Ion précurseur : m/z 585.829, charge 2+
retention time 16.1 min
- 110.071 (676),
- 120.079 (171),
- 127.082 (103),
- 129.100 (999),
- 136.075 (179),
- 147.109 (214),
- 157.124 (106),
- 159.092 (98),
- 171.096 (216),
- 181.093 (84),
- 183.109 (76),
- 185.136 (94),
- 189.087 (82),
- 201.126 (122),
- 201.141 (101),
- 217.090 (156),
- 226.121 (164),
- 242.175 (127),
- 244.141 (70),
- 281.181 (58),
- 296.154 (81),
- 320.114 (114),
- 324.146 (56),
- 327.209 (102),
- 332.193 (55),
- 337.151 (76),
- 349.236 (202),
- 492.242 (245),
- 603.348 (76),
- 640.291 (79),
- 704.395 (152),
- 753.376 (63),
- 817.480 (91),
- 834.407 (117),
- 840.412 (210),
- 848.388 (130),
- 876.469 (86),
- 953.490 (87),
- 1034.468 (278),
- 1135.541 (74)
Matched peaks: 226.12: b2, 704.40: y7, 201.13: y2-NH3, 817.48: y8, 603.35: y6, 337.15: b3-NH3, 332.19: y3
Best candidate: [Delta:H(2)C(2)]-QAQLTASINAK, 0.40
Precursor neutral mass: 1169.643 Da

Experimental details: Peptides were produced with trypsin as the protease.